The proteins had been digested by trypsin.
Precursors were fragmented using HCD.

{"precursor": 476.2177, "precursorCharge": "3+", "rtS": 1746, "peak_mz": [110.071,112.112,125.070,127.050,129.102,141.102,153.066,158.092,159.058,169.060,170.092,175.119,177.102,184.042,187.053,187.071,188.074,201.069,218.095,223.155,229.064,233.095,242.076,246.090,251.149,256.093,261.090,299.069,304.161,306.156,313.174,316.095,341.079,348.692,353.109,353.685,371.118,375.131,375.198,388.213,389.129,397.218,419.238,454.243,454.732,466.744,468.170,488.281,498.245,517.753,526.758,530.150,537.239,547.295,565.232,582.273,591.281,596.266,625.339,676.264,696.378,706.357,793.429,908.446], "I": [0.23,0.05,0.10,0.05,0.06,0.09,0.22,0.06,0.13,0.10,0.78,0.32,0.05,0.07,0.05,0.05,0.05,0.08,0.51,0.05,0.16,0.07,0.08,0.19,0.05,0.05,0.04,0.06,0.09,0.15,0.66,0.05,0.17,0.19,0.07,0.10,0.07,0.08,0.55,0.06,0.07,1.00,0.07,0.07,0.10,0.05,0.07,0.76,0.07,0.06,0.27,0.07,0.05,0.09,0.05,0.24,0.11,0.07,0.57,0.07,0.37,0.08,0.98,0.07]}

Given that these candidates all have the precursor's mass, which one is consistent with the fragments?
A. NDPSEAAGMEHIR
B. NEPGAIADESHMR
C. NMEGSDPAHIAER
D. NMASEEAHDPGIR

Answer: C, NMEGSDPAHIAER. For the b and y ions, the match counts are 1 for A, 2 for B, 16 for C and 3 for D.

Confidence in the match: 0.99
Peaks accounted for:
m/z 110.071: immonium H
m/z 158.092: y1-NH3
m/z 169.060: EG-H2O internal
m/z 175.119: y1
m/z 187.071: EG internal
m/z 218.095: a2
m/z 223.155: HI-CO internal
m/z 229.064: b2-NH3
m/z 233.095: ME-CO internal
m/z 246.090: b2
m/z 251.149: HI internal
m/z 261.090: ME internal
m/z 304.161: y2
m/z 306.156: PAH internal
m/z 313.174: y5^2+
m/z 348.692: y6^2+
m/z 375.131: b3
m/z 375.198: y3
m/z 388.213: y7-H2O^2+
m/z 389.129: EGSD internal
m/z 397.218: y7^2+
m/z 419.238: PAHI internal
m/z 454.732: y8^2+
m/z 488.281: y4
m/z 498.245: y9^2+
m/z 517.753: y10-H2O^2+
m/z 526.758: y10^2+
m/z 582.273: y11-H2O^2+
m/z 591.281: y11^2+
m/z 625.339: y5
m/z 696.378: y6
m/z 793.429: y7